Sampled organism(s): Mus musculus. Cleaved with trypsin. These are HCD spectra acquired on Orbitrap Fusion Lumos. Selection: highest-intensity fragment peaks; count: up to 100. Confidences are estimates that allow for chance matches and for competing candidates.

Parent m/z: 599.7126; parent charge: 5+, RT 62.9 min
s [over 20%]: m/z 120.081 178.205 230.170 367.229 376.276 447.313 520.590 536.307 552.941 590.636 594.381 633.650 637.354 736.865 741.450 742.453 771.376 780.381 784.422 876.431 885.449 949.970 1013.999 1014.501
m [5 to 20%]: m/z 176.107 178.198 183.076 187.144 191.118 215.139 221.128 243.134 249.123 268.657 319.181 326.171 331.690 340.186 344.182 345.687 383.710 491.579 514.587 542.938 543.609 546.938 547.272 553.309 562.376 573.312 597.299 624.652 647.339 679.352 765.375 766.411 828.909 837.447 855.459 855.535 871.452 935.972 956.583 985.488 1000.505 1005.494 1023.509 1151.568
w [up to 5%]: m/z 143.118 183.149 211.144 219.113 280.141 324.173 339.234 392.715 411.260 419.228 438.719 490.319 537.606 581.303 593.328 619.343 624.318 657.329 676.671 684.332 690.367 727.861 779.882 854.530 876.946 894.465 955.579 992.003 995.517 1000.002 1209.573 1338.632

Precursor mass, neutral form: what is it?
Subtract 1.00728 from the m/z and multiply the result by 5: 2993.527 Da.

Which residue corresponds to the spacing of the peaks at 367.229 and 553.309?
The difference is 186.080, which corresponds to tryptophan (W), residue mass 186.079.

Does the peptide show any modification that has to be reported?
Yes - a TMT 6/10/11-plex tag on the N-terminus, carbamidomethylation on C21 and a TMT 6/10/11-plex tag on K22.

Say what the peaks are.
- y1, 376.276
- y2, 536.307
- y2++, 268.657
- y3, 637.354
- y3++, 319.181
- y4, 784.422
- y4++, 392.715
- y5, 855.459
- y14++, 876.946
- b1, 367.229
- b2, 553.309
- b3, 690.367
- b3++, 345.687
- b5, 876.431
- b5++, 438.719
- b7++, 573.312
- b9++, 679.352
- b10++, 736.865
- b10+++, 491.579
- b11++, 780.381
- b11+++, 520.590
- b12++, 828.909
- b12+++, 552.941
- b13++, 885.449
- b13+++, 590.636
- b14++, 949.970
- b14+++, 633.650
- b15++, 985.488
- b15+++, 657.329
- b16++, 1013.999
- y3-H2O, 619.343
- y4-H2O, 766.411
- y4-H2O++, 383.710
- y5-H2O, 837.447
- y5-H2O++, 419.228
- b10-H2O++, 727.861
- b11-H2O++, 771.376
- b16-NH3++, 1005.494
- a1, 339.234
- internal-PL-CO, 183.149
- internal-AF-CO, 191.118
- internal-PL, 211.144
- internal-LE-CO, 215.139
- internal-AF, 219.113
- internal-FT-CO, 221.128
- internal-LE, 243.134
- internal-FT, 249.123
- internal-PLE, 340.186
- immonium F, 120.081
- tag ion, 230.170
- b16++ iso1, 1014.501

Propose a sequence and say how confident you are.
(+229.16)-HWHADLRPDDSPLEAGLAFTC(+57.02)K(+229.16)
Confidence: 99%